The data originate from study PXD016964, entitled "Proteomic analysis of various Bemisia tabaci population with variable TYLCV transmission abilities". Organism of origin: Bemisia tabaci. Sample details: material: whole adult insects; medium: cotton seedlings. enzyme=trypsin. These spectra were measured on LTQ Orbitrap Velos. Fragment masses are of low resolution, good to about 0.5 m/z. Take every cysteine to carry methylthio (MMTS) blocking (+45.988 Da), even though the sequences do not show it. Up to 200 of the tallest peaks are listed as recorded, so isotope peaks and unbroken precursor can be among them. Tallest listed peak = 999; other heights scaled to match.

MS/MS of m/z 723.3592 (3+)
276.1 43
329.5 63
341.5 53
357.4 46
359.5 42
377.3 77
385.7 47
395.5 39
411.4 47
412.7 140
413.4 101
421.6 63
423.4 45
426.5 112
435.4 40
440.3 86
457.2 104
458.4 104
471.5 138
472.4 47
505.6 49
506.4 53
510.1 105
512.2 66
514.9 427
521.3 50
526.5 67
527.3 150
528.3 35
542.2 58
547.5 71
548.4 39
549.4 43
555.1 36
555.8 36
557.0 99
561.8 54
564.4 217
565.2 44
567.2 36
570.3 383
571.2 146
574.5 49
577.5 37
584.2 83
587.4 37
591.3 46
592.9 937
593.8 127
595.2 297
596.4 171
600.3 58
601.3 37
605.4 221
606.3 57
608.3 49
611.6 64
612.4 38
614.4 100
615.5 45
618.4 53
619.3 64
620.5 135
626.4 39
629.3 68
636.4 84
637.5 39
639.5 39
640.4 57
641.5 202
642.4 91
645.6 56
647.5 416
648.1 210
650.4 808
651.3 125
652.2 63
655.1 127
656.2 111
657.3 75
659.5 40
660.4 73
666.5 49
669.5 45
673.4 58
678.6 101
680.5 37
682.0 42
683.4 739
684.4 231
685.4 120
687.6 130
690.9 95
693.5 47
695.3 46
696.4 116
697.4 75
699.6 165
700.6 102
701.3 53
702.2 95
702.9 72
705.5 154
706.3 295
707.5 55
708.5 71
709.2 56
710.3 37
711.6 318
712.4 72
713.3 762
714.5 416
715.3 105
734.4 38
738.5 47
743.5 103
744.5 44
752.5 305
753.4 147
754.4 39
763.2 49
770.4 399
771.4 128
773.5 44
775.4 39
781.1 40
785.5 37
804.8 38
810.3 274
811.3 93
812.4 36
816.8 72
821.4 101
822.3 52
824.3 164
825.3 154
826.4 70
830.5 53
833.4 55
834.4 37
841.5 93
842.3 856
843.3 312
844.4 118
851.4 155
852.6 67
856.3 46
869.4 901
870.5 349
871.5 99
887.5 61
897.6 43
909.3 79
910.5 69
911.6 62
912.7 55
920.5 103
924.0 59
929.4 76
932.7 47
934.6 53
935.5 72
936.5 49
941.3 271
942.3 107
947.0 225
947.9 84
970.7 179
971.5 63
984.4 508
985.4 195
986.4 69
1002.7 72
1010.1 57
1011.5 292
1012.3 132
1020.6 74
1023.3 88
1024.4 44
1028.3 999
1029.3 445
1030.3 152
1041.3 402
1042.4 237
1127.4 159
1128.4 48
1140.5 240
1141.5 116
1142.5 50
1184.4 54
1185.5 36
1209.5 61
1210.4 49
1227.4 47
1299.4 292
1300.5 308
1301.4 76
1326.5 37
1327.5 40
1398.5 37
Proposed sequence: RGDQLLSVN(+0.98)GVSVEGENHEK
How sure: 99%
Runners-up: none in contention
Calculated mass: 2167.0505 Da
Share of listed intensity explained: 54%
Cleavages seen: 14 of 19
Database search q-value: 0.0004
Protein: Protein lin-7 homolog (BEMITA_LOCUS9380, A0A9P0AFU3)
Position in protein: 136-155
Precursor neutral mass: 2167.056 Da
Order taken from the database: R1-D3, G15-E16, N17-H18, E19-K20
Fragment ions: 1028.3 [y9], 592.9 [y11++], 869.4 [b8], 842.3 [y7], 650.4 [y12++], 713.3 [y6], 683.4 [b6], 984.4 [b9], 1029.3 [y9 iso1], 514.9 [y9++], 714.5 [y6 iso1], 1041.3 [b10], 770.4 [b7], 570.3 [b5], 870.5 [b8 iso1], 843.3 [y7 iso1], 752.5 [b7-H2O], 1299.4 [y12], 1011.5 [b19++ or y9-NH3], 941.3 [y8], 1140.5 [b11], 1042.4 [b10 iso1], 684.4 [b6 iso1], 947.0 [b18++], 605.4 [b12-H2O++], 564.4 [y10++], 985.4 [b9 iso1], 824.3 [y7-H2O], 1127.4 [y10], 851.4 [b8-H2O], 527.3 [y4], 753.4 [b7-H2O iso1], 571.2 [b5 iso1], 771.4 [b7 iso1], 1141.5 [b11 iso1], 942.3 [y8 iso1], 457.2 [b4], 743.5 [y14++], 920.5 [y17++], 821.4 [b16++], 614.4 [b12++], 1128.4 [y10 iso1], 276.1 [y2], 1398.5 [y13], 528.3 [y4 iso1]